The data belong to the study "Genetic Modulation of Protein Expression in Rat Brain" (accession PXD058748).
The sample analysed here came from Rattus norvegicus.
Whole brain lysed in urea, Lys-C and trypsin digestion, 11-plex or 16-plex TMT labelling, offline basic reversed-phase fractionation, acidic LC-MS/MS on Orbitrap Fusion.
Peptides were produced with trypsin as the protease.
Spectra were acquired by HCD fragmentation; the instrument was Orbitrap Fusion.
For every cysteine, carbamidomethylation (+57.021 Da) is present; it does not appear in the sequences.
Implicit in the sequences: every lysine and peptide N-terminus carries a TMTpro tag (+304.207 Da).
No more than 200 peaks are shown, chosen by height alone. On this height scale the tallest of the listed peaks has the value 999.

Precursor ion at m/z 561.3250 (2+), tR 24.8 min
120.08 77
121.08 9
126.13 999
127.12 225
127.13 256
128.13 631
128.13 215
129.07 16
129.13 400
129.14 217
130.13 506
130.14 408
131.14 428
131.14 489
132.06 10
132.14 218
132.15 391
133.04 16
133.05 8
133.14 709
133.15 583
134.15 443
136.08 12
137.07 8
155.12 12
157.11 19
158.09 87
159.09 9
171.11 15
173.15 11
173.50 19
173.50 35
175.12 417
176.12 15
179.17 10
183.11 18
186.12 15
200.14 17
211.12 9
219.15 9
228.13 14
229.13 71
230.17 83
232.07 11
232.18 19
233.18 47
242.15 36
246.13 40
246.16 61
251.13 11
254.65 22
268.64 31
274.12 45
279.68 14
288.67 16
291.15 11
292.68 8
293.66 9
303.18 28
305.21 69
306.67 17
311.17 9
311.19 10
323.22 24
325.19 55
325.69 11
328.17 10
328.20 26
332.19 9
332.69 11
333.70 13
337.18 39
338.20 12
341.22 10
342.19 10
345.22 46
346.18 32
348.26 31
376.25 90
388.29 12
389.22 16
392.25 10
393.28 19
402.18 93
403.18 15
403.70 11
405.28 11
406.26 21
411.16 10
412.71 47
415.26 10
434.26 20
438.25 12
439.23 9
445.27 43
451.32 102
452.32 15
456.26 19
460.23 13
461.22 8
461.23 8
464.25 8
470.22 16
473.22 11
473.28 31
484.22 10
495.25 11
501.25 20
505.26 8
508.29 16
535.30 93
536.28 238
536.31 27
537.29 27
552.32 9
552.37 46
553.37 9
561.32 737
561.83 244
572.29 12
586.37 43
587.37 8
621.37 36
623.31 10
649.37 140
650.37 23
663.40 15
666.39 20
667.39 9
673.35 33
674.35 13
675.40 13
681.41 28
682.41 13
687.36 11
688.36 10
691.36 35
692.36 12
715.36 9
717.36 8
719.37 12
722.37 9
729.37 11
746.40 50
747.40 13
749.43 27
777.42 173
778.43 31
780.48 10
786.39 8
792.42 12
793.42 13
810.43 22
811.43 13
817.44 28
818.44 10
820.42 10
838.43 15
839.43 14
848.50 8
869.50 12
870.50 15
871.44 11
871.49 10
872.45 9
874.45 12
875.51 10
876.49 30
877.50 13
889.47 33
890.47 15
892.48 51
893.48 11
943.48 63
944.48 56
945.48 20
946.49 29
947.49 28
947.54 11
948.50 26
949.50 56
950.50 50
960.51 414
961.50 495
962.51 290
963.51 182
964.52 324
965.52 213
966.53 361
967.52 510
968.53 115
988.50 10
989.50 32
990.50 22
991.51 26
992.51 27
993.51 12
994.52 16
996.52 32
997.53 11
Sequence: ACLQVAR (99%)
PTMs: only the fixed ones
Molecular formula: C41[13C]7H85N13[15N]2O13S
Precursor error: +0.6 ppm
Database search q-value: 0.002
Organism: Rattus norvegicus
Precursor neutral mass: 1120.635 Da
Order not fixed by the main ion series: none
Assignments: 175.12 y1+, 246.16 y2+, 345.22 y3+, 473.28 y4+, 586.37 y5+, 746.40 y6+, 376.25 b1+, 536.28 b2+, 649.37 b3+, 777.42 b4+, 876.49 b5+, 947.54 b6+, 157.11 y1-H2O+, 158.09 y1-NH3+, 229.13 y2-NH3+, 328.20 y3-NH3+, 456.26 y4-NH3+, 729.37 y6-NH3+, 348.26 a1+, 508.29 a2+, 621.37 a3+, 749.43 a4+, 848.50 a5+, 552.32 prec-H2O++, 561.32 prec++, 341.22 internal-LQV, 402.18 internal-CLQ, 501.25 internal-CLQV, 133.04 imm C(cam), 305.21 tag ion, 126.13 reporter ion, 127.12 reporter ion, 127.13 reporter ion, 128.13 reporter ion, 128.13 reporter ion, 129.13 reporter ion, 129.14 reporter ion, 130.13 reporter ion, 130.14 reporter ion, 131.14 reporter ion, 131.14 reporter ion, 132.14 reporter ion, 132.15 reporter ion, 133.14 reporter ion, 133.15 reporter ion, 134.15 reporter ion, 176.12 y1+ M+1, 403.18 internal-CLQ M+1, 537.29 b2+ M+1, 561.83 prec++ M+1, 587.37 y5+ M+1, 650.37 b3+ M+1, 747.40 y6+ M+1, 778.43 b4+ M+1, 877.50 b5+ M+1